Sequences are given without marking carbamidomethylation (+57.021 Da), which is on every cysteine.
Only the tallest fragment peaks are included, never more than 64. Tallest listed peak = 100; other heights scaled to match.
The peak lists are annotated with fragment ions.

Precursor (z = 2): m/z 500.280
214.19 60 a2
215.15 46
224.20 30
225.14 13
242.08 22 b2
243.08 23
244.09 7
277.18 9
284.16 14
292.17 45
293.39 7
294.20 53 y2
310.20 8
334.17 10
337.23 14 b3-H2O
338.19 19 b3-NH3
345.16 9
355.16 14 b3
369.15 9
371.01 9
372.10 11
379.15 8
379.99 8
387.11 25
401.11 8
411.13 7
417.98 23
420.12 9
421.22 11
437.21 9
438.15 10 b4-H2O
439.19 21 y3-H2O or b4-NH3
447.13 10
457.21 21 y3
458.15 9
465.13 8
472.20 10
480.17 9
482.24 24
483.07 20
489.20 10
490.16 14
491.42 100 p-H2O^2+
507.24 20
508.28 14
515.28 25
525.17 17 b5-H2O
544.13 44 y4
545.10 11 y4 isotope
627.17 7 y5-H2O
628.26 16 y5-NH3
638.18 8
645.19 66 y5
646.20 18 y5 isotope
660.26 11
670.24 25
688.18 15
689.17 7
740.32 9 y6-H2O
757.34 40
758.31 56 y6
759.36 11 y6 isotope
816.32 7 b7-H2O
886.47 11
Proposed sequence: QLLTSYKF, probability 99%
Explained intensity: 48% | Bond coverage: 5 of 7 | Protein's organism: Bacillus subtilis | Neutral mass: 998.545 Da | Order not fixed by the main ion series: Q1-L2, K7-F8

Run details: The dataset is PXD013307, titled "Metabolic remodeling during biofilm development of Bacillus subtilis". The biological source of the sample is Bacillus subtilis subsp. subtilis NCIB 3610 = ATCC 6051 = DSM 10. Experimental condition: strain: NCIB 3610; material: pellicle biofilm cells; time: 32 h. Peptides were produced with trypsin as the protease. Method used for fragmentation: HCD. The fragment scans are low resolution (about ±0.5 m/z).